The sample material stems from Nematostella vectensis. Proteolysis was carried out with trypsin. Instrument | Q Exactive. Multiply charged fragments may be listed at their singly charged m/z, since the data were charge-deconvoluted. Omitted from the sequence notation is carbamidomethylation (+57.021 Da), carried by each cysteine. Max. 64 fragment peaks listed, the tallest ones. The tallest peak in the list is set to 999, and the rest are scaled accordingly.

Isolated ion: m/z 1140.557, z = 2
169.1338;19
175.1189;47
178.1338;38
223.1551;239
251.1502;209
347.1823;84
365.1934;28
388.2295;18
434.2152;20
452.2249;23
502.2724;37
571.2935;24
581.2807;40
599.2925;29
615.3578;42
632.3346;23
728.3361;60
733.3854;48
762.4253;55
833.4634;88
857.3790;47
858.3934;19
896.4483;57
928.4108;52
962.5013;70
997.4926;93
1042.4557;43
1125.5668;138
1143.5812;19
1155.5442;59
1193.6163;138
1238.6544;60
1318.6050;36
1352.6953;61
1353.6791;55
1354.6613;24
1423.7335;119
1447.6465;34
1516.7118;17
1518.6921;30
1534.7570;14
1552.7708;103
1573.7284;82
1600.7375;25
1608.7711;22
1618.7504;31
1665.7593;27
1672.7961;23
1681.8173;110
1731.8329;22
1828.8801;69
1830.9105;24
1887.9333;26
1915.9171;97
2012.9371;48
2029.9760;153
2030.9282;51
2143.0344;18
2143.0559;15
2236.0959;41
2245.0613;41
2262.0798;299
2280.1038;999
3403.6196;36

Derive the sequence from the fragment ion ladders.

With m/z 1140.557 and charge 2+, the precursor has a neutral mass of 2279.099 Da.

From a start of water plus a proton (19.018), the y ions read from the C-terminal end:
y1 175.1189: +156.1011 = R
y3 388.2295: +213.1106 = a gap (could be G + R, or N + V, in either order)
y4 502.2724: +114.0429 = N
y5 615.3578: +113.0854 = L/I
y6 762.4253: +147.0675 = F
y7 833.4634: +71.0381 = A
y8 962.5013: +129.0379 = E
y9 1125.5668: +163.0655 = Y
y10 1238.6544: +113.0876 = L/I
y11 1352.6953: +114.0409 = N
y12 1423.7335: +71.0382 = A
y13 1552.7708: +129.0373 = E
y14 1681.8173: +129.0465 = E
y15 1828.8801: +147.0628 = F
y16 1915.9171: +87.0370 = S
y17 2029.9760: +114.0589 = N
y18 2143.0559: +113.0799 = L/I
From the final y ion to the full peptide (MH+): 137.05 = H

The b series goes from the N-terminus, and its starting value is a proton (1.007):
b2 251.1502: +250.1429 = a gap (could be H + L/I, in either order)
b3 365.1934: +114.0432 = N
b4 452.2249: +87.0315 = S
b5 599.2925: +147.0676 = F
b6 728.3361: +129.0436 = E
b7 857.3790: +129.0429 = E
b8 928.4108: +71.0318 = A
b9 1042.4557: +114.0449 = N
b10 1155.5442: +113.0885 = L/I
b11 1318.6050: +163.0608 = Y
b12 1447.6465: +129.0415 = E
b13 1518.6921: +71.0456 = A
b14 1665.7593: +147.0672 = F

Combined: HLNSFEEANLYEAFLN<gap 213.1106>R. These steps give only the mass of each gap. Leu and Ile weigh the same, so both are written L.

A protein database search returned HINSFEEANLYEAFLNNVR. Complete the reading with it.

NV weighs 213.111, for the gap of 213.1106.
Peptide mass: 2279.097 Da (calculated).

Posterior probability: 99%
Peaks accounted for: 175.1189 is y1; 223.1551 is a2; 251.1502 is b2; 347.1823 is b3-H2O; 365.1934 is b3; 388.2295 is y3; 434.2152 is b4-H2O; 452.2249 is b4; 502.2724 is y4; 581.2807 is b5-H2O; 599.2925 is b5; 615.3578 is y5; 728.3361 is b6; 762.4253 is y6; 833.4634 is y7; 857.3790 is b7; 928.4108 is b8; 962.5013 is y8; 1042.4557 is b9; 1125.5668 is y9; 1155.5442 is b10; 1238.6544 is y10; 1318.6050 is b11; 1352.6953 is y11; 1423.7335 is y12; 1447.6465 is b12; 1518.6921 is b13; 1534.7570 is y13-H2O; 1552.7708 is y13; 1665.7593 is b14; 1681.8173 is y14; 1828.8801 is y15; 1915.9171 is y16; 2012.9371 is y17-NH3; 2029.9760 is y17; 2143.0559 is y18; 2280.1038 is p